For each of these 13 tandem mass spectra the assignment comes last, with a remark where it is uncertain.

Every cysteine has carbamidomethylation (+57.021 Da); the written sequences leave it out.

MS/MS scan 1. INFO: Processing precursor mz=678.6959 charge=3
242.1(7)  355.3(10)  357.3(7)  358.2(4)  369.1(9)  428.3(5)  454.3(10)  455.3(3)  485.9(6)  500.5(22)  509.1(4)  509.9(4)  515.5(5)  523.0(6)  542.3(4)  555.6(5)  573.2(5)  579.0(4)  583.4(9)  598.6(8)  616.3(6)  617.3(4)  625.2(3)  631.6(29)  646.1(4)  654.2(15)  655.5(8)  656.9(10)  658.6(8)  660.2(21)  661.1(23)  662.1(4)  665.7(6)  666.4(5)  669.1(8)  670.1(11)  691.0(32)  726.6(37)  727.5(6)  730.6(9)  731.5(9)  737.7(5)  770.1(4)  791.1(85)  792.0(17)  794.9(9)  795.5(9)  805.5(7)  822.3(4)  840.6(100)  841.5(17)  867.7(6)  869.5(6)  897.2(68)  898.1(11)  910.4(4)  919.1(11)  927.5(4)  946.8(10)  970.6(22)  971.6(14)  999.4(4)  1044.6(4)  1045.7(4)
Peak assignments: [(542.3, "y_10²⁺"), (691.0, "y_13²⁺"), (726.6, "y_14²⁺"), (791.1, "y_15²⁺"), (840.6, "y_16²⁺"), (897.2, "y_17²⁺"), (946.8, "y_18²⁺"), (631.6, "y_18³⁺"), (242.1, "b_3"), (355.3, "b_4"), (454.3, "b_5"), (583.4, "b_6"), (654.2, "b_7"), (598.6, "y_17³⁺ or y_11²⁺"), (455.3, "b_5+i")]
Likeliest peptide: AAVIVEAPSLPANKDQPDAK
Chance of being right: 90%
Other contenders: nothing close

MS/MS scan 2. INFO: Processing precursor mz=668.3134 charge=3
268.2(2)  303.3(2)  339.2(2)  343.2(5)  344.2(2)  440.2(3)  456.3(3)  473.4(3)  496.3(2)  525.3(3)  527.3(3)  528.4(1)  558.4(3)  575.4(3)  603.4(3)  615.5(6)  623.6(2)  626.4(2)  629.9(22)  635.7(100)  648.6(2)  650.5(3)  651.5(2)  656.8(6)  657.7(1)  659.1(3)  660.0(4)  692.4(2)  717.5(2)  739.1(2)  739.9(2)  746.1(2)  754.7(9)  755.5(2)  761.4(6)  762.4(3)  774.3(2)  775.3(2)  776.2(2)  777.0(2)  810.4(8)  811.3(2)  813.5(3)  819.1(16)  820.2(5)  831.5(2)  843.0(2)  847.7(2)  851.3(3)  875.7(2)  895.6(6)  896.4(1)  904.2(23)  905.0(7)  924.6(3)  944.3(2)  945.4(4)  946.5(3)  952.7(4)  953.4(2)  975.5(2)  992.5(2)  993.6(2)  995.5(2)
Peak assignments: [(303.3, "y_2"), (440.2, "y_3"), (558.4, "y_9²⁺"), (754.7, "y_12²⁺"), (819.1, "y_13²⁺"), (904.2, "y_15²⁺"), (635.7, "y_16³⁺"), (339.2, "a_4")]
Likeliest peptide: VPGIEYDNGLNNNYHQR
Chance of being right: 99%
Other contenders: nothing close

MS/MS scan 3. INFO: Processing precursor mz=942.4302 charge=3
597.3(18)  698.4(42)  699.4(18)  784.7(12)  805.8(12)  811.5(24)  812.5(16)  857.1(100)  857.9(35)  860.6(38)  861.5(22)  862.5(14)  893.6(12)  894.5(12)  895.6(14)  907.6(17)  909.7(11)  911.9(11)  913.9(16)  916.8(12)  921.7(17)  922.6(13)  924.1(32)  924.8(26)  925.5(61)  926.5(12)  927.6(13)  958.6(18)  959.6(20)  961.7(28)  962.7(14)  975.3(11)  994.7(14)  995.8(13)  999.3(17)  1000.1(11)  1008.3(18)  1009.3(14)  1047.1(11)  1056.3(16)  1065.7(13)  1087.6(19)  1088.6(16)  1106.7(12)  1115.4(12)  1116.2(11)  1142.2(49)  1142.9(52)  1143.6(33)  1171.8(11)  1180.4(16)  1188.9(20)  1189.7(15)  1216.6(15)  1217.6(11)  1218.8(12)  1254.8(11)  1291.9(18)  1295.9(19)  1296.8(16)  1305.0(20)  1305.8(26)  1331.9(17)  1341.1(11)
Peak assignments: [(597.3, "y_5"), (698.4, "y_6"), (811.5, "y_7"), (958.6, "y_8"), (1087.6, "y_9"), (1216.6, "y_10"), (1008.3, "b_18²⁺"), (1115.4, "b_20²⁺"), (925.5, "b_17-H2O²⁺"), (1171.8, "b_21-H2O²⁺"), (699.4, "y_6+i"), (812.5, "y_7+i"), (1088.6, "y_9+i"), (1217.6, "y_10+i")]
Likeliest peptide: MISEIDKDGSGTIDFEEFLTMM(+15.99)TAK
Chance of being right: 50%
Other contenders: MISEIDKDGSGTIDFEEFLTM(+15.99)MTAK (40%)

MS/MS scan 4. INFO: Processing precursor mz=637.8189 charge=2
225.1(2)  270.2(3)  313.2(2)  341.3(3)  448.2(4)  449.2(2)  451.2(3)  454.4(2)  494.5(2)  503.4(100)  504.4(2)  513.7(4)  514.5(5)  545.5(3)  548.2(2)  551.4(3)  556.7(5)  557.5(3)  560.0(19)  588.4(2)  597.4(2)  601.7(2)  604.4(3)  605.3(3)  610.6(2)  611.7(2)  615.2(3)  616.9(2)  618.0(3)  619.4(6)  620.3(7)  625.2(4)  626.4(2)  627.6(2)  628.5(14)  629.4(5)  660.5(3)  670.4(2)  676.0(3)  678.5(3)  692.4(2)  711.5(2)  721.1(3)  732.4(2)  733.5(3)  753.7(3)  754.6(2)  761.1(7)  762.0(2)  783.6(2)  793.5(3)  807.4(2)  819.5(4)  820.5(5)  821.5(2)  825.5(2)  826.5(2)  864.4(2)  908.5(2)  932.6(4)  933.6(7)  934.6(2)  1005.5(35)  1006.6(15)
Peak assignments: [(451.2, "y_3"), (678.5, "y_5"), (793.5, "y_6"), (908.5, "y_7"), (1005.5, "y_8"), (503.4, "y_8²⁺"), (560.0, "y_9²⁺"), (270.2, "b_3"), (597.4, "b_6"), (807.4, "b_8-NH3"), (628.5, "parent-H2O²⁺"), (1006.6, "y_8+i")]
Likeliest peptide: VGLPDDNLFER
Chance of being right: 99%
Other contenders: nothing close

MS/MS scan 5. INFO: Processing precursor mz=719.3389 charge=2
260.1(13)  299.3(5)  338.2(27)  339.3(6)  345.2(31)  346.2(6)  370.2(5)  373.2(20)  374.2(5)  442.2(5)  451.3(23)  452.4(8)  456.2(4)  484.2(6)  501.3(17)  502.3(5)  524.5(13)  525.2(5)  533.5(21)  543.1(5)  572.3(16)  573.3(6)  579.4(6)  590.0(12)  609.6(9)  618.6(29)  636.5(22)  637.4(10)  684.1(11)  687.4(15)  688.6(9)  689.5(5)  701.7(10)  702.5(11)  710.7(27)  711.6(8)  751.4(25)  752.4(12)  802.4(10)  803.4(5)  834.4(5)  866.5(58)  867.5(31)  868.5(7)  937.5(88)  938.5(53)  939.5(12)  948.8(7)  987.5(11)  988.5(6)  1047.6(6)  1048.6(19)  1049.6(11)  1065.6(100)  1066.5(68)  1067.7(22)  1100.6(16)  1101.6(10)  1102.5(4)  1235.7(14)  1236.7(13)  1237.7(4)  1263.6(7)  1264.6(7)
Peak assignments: [(338.2, "y_2"), (451.3, "y_3"), (579.4, "y_4"), (636.5, "y_5"), (751.4, "y_6"), (866.5, "y_7"), (937.5, "y_8"), (1065.6, "y_9"), (533.5, "y_9²⁺"), (590.0, "y_10²⁺"), (1235.7, "y_11"), (618.6, "y_11²⁺"), (684.1, "y_12²⁺"), (260.1, "b_3"), (373.2, "b_4"), (501.3, "b_5"), (572.3, "b_6"), (687.4, "b_7"), (802.4, "b_8"), (987.5, "b_10"), (1100.6, "b_11"), (1263.6, "b_12"), (1047.6, "y_9-H2O"), (1048.6, "y_9-NH3"), (524.5, "y_9-H2O²⁺"), (609.6, "y_11-H2O²⁺"), (484.2, "b_5-NH3"), (345.2, "a_4"), (710.7, "parent-H2O²⁺"), (374.2, "b_4+i"), (452.4, "y_3+i"), (502.3, "b_5+i"), (573.3, "b_6+i"), (637.4, "y_5+i"), (752.4, "y_6+i"), (803.4, "b_8+i"), (867.5, "y_7+i"), (938.5, "y_8+i"), (988.5, "b_10+i"), (1049.6, "y_9-NH3+i"), (1066.5, "y_9+i"), (1101.6, "b_11+i"), (1236.7, "y_11+i"), (1264.6, "b_12+i")]
Likeliest peptide: AMGIQADDGQIYR
Chance of being right: 99%
Other contenders: nothing close

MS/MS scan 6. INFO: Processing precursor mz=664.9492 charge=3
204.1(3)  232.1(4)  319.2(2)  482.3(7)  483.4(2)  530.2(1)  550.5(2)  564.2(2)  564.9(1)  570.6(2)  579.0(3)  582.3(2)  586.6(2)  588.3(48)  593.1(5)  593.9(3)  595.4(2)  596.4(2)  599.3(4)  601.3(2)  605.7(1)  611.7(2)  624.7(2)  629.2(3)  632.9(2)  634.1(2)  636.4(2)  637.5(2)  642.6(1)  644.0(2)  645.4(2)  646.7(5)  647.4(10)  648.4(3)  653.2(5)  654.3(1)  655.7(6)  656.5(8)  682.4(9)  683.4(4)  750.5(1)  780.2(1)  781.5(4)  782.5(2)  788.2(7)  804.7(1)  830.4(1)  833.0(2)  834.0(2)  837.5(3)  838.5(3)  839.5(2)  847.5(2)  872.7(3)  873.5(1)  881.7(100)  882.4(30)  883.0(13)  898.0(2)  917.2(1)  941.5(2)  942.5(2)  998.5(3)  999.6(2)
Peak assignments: [(588.3, "y_15³⁺"), (204.1, "a_2"), (881.7, "y_15²⁺ or b_15²⁺")]
Likeliest peptide: CAPGCYLHGTCNQELGR
Chance of being right: 85%
Other contenders: none of these (15%)

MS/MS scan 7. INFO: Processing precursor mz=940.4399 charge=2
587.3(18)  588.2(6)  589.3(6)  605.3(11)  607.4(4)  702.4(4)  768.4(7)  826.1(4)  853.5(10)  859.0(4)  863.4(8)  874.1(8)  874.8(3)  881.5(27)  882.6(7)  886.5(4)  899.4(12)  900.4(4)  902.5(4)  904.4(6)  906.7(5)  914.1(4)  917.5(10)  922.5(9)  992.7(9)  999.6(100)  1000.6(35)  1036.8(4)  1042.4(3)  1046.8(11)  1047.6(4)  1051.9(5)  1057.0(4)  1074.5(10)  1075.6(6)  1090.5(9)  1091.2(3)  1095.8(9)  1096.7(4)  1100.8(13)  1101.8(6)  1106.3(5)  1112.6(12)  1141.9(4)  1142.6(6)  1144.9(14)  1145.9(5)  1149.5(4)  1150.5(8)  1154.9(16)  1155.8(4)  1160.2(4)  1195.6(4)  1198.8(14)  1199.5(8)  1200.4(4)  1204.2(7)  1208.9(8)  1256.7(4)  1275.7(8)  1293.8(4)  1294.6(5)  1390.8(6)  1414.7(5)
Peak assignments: [(702.4, "y_7"), (902.5, "y_9"), (999.6, "y_10"), (1112.6, "y_11"), (1390.8, "y_13"), (605.3, "b_5"), (768.4, "b_6"), (881.5, "b_7"), (1293.8, "b_11"), (863.4, "b_7-H2O"), (853.5, "a_7"), (587.3, "y_6 or b_5-H2O"), (882.6, "b_7+i"), (1000.6, "y_10+i")]
Likeliest peptide: (-17.03)-QYSKDYIPAEDAAQAAR
Chance of being right: 99%
Other contenders: nothing close

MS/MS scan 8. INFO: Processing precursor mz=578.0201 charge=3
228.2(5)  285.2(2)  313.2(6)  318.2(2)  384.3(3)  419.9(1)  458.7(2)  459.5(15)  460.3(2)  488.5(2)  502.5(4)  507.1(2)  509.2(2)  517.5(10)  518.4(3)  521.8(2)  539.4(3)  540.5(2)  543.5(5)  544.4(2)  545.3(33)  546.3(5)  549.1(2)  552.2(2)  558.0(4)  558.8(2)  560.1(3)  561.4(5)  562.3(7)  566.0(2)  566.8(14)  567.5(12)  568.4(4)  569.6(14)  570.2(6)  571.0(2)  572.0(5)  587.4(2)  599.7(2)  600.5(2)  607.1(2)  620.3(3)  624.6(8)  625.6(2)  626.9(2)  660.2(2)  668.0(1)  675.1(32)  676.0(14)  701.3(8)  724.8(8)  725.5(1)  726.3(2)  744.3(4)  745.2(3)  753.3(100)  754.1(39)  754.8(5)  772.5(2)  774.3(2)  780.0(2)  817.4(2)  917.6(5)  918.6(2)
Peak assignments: [(517.5, "y_9²⁺"), (566.8, "y_10²⁺"), (624.6, "y_11²⁺"), (675.1, "y_12²⁺"), (753.3, "y_14²⁺"), (545.3, "y_15³⁺"), (228.2, "b_2"), (285.2, "b_3"), (384.3, "b_4"), (600.5, "b_6")]
Likeliest peptide: VKGVTDVPGLKPRPIR
Chance of being right: 90%
Other contenders: nothing close

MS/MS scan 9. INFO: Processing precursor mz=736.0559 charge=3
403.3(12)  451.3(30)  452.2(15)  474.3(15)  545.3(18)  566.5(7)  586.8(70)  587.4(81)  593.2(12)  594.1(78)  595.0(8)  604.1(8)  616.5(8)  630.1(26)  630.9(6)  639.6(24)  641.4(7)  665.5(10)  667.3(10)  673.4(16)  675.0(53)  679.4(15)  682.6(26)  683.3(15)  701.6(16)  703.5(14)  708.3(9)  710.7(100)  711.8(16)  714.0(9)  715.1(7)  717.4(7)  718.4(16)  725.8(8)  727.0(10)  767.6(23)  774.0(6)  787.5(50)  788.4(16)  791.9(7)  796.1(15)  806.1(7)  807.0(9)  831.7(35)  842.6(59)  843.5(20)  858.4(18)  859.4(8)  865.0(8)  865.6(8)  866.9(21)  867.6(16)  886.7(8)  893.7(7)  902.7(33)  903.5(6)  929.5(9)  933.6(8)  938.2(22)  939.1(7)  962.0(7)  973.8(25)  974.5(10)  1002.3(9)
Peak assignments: [(403.3, "y_5"), (474.3, "y_6"), (545.3, "y_7"), (616.5, "y_8"), (673.4, "y_9"), (787.5, "y_11"), (858.4, "y_12"), (929.5, "y_13"), (604.1, "b_14²⁺"), (639.6, "b_15²⁺"), (675.0, "b_16²⁺"), (710.7, "b_17²⁺"), (767.6, "b_19²⁺"), (796.1, "b_20²⁺"), (831.7, "b_21²⁺"), (866.9, "b_22²⁺"), (902.7, "b_23²⁺"), (938.2, "b_24²⁺"), (973.8, "b_25²⁺"), (1002.3, "b_26²⁺"), (701.6, "b_17-H2O²⁺"), (788.4, "y_11+i"), (859.4, "y_12+i")]
Likeliest peptide: AVAPRPTAAAATAGAAAGGGAAAAAGGK
Chance of being right: 90%
Other contenders: nothing close

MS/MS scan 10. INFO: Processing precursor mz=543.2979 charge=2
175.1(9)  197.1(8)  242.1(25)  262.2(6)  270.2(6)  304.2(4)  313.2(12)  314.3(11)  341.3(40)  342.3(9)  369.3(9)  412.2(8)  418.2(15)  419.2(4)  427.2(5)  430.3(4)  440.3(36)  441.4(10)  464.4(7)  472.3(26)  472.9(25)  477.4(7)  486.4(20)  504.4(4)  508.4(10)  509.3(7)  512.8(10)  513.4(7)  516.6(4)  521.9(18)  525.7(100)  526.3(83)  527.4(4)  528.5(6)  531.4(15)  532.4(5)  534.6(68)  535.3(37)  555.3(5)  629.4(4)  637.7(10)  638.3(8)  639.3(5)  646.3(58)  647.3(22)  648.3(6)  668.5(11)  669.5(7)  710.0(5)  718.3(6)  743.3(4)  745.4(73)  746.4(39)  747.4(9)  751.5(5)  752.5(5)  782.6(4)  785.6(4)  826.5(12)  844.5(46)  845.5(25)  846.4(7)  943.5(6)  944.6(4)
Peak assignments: [(175.1, "y_1"), (304.2, "y_2"), (418.2, "y_3"), (531.4, "y_4"), (646.3, "y_5"), (745.4, "y_6"), (844.5, "y_7"), (943.5, "y_8"), (472.3, "y_8²⁺"), (242.1, "b_3"), (341.3, "b_4"), (440.3, "b_5"), (555.3, "b_6"), (668.5, "b_7"), (782.6, "b_8"), (513.4, "y_4-H2O"), (629.4, "y_5-NH3"), (826.5, "y_7-H2O"), (313.2, "a_4"), (534.6, "parent-H2O²⁺"), (419.2, "y_3+i"), (441.4, "b_5+i"), (532.4, "y_4+i"), (647.3, "y_5+i"), (746.4, "y_6+i"), (845.5, "y_7+i"), (944.6, "y_8+i")]
Likeliest peptide: AAVVVDLNER
Chance of being right: 99%
Other contenders: nothing close

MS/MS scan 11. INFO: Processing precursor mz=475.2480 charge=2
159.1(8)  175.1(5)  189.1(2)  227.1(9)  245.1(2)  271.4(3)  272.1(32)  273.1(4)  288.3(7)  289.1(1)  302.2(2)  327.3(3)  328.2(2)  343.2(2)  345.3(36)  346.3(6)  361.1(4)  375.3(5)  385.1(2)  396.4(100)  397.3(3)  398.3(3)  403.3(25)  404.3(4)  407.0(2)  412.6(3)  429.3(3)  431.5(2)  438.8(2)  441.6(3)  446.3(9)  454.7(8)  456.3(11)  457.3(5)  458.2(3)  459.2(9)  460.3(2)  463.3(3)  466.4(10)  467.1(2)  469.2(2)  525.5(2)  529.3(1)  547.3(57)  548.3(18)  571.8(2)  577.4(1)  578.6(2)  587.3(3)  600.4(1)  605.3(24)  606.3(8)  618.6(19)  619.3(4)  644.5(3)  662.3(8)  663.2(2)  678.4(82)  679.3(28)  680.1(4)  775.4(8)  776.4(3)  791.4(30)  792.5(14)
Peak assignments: [(175.1, "y_1"), (288.3, "y_2"), (345.3, "y_3"), (547.3, "y_5"), (678.4, "y_6"), (791.4, "y_7"), (396.4, "y_7²⁺"), (159.1, "b_2"), (272.1, "b_3"), (403.3, "b_4"), (605.3, "b_6"), (662.3, "b_7"), (775.4, "b_8"), (327.3, "y_3-H2O"), (459.2, "y_4-NH3"), (456.3, "b_5-H2O"), (587.3, "b_6-H2O"), (375.3, "a_4"), (446.3, "a_5"), (466.4, "parent-H2O²⁺"), (404.3, "b_4+i"), (457.3, "b_5-H2O+i"), (460.3, "y_4-NH3+i"), (548.3, "y_5+i"), (606.3, "b_6+i"), (663.2, "b_7+i"), (679.3, "y_6+i"), (776.4, "b_8+i"), (792.5, "y_7+i")]
Likeliest peptide: SAIMAMGLR
Chance of being right: 99%
Other contenders: nothing close

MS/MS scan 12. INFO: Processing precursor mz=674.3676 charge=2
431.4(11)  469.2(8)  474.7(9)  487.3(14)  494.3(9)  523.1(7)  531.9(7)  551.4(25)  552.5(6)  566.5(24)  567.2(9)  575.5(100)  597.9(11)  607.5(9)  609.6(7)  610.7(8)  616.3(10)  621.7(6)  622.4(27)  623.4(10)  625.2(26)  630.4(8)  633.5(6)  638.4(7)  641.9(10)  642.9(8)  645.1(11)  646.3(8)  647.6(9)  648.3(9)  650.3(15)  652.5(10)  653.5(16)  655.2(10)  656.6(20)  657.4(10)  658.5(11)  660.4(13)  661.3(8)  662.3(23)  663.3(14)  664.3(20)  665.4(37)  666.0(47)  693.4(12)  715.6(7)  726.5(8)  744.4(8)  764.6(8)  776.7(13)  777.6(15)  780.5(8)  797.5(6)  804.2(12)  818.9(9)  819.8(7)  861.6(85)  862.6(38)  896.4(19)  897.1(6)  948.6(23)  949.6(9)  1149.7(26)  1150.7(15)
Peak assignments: [(494.3, "y_4"), (551.4, "y_5"), (622.4, "y_6"), (693.4, "y_7"), (861.6, "y_9"), (431.4, "y_9²⁺"), (948.6, "y_10"), (531.9, "y_11²⁺"), (1149.7, "y_12"), (575.5, "y_12²⁺"), (487.3, "b_5"), (726.5, "b_8"), (797.5, "b_9"), (469.2, "b_5-H2O"), (638.4, "b_7-NH3"), (780.5, "b_9-NH3"), (665.4, "parent-H2O²⁺"), (552.5, "y_5+i"), (623.4, "y_6+i"), (862.6, "y_9+i"), (949.6, "y_10+i"), (1150.7, "y_12+i")]
Likeliest peptide: VVSNSPAAAGPLHK
Chance of being right: 99%
Other contenders: nothing close

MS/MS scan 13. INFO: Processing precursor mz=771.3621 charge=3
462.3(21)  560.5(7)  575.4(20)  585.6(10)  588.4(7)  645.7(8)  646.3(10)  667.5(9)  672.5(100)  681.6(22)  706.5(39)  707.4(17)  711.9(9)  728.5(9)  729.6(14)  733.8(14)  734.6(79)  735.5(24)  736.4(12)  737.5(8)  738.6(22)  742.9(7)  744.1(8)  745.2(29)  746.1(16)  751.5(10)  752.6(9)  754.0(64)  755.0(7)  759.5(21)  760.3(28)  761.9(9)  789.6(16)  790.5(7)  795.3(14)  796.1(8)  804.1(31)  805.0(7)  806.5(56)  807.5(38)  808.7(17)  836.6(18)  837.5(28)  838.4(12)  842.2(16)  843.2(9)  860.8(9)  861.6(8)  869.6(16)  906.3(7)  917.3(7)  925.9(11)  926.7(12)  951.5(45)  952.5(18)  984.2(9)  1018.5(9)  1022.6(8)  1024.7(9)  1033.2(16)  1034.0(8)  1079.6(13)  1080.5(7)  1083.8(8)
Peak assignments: [(462.3, "y_4"), (575.4, "y_5"), (706.5, "y_6"), (837.5, "y_7"), (951.5, "y_8"), (1022.6, "y_9"), (1079.6, "y_10"), (754.0, "y_14²⁺"), (789.6, "y_15²⁺"), (588.4, "b_4"), (806.5, "b_6"), (1018.5, "b_8"), (681.6, "b_12²⁺"), (738.6, "b_13²⁺"), (804.1, "b_14²⁺"), (869.6, "b_15²⁺"), (925.9, "b_16²⁺"), (1033.2, "b_18²⁺"), (672.5, "b_12-H2O²⁺"), (729.6, "b_13-H2O²⁺"), (1083.8, "b_19²⁺ or y_19-H2O²⁺"), (707.4, "y_6+i"), (838.4, "y_7+i"), (952.5, "y_8+i"), (1080.5, "y_10+i")]
Likeliest peptide: KIWCFAPDTNGANMMIDVTK
Chance of being right: 99%
Other contenders: nothing close

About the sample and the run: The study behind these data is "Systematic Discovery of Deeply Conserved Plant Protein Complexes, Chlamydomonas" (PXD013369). Sample: Chlamydomonas reinhardtii. Native lysis (liquid N2 grinding, freeze-thaw, NP40 buffer, sonication) or CelLytic PN nuclear extraction; SEC (BioSep-SEC-s4000) or mixed-bed ion exchange (PolyWAX-PolyWAX-PolyCAT); trypsin digestion (SP3 or in solution); C18 desalting; 75 min topspeed CID LC-MS/MS on Orbitrap Fusion or Fusion Lumos. Sample conditions: run type: fraction series; strain: UTEX 2337 (cell wall-less); material: whole cells; extract: nuclear extract (CelLytic PN kit); method: size exclusion fractionation (BioSep-SEC-s4000), Orbitrap Fusion; fraction: 34. The proteins were cleaved with trypsin. Fragment m/z values are accurate only to about 0.5.